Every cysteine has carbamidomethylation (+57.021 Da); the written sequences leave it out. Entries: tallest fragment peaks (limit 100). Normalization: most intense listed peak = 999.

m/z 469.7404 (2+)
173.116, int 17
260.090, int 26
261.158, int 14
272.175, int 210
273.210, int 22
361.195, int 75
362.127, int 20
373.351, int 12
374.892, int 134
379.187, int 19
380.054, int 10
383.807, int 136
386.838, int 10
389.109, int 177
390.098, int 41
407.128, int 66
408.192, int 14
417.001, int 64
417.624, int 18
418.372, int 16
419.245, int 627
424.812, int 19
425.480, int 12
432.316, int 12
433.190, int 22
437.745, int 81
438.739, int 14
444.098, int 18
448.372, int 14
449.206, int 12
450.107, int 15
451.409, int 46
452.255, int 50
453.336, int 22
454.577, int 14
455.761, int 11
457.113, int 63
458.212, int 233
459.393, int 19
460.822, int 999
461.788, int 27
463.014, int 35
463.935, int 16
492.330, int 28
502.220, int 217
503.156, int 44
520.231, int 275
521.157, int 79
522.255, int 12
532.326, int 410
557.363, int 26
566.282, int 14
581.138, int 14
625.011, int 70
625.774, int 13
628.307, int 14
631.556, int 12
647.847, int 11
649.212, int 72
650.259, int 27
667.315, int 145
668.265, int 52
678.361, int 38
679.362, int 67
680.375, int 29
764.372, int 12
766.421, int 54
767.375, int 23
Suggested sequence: GDSFLFPR, firm
Elemental formula: C44H63N11O12
Monoisotopic mass: 937.4658 Da
Mass error: +0.5 ppm
Bond coverage: 6 of 7
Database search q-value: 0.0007
Organism: Ceratopteris richardii
Measured neutral mass: 937.466 Da
Annotation:
272.175  y2 +PR
419.245  y3 +F
532.326  y4 +L
766.421  y6 +SF
260.090  b3 +GDS
667.315  b6 +FLF
764.372  b7 +P

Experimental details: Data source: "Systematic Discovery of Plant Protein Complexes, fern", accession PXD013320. The biological source of the sample is Ceratopteris richardii. Sample details: run type: fraction series; material: frond extract; extract: native extract, size exclusion chromatography. Peptides were generated by digestion with trypsin. The measurements were made on Orbitrap Fusion.